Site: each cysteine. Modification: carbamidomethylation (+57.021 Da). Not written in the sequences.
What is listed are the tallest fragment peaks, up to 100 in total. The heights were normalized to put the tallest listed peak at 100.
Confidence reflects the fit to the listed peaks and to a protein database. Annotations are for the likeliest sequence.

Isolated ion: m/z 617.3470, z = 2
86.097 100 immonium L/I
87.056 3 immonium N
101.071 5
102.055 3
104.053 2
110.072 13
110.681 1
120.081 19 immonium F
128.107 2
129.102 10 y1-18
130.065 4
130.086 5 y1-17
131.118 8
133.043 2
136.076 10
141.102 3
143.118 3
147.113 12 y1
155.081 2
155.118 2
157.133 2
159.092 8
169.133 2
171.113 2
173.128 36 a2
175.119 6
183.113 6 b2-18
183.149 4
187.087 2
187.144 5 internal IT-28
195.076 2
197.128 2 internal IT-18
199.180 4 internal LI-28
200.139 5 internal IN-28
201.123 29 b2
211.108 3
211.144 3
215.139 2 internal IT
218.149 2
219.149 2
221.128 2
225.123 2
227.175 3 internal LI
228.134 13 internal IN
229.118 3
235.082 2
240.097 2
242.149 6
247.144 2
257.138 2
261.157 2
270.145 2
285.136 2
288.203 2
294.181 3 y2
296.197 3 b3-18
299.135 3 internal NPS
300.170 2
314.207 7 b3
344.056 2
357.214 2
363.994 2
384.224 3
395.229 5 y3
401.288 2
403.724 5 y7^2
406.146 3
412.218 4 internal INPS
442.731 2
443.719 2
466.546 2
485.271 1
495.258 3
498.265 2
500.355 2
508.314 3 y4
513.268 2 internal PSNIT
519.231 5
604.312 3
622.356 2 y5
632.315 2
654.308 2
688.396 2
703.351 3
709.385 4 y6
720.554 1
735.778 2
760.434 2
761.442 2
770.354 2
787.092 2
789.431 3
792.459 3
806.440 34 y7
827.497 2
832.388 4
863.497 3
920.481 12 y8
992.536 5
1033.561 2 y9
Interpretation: SLINPSNITFK
Reliability: 99%
Next best: none
PTMs: none
Molecular formula: C56H92N14O17
Monoisotopic mass: 1232.6765 Da
Error: +2.4 ppm
Matched intensity: 63%
Cleavages seen: 9 of 10
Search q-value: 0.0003
Protein: Acyl-protein thioesterase 1 (LYPLA1, E6ZJ53)
Position in protein: 191-201
Protein's organism: Dicentrarchus labrax
Observed mass: 1232.679 Da

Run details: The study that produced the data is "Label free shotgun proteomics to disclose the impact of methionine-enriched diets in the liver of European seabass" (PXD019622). This one is from Dicentrarchus labrax. The proteins had been digested by trypsin. MS used: Q Exactive.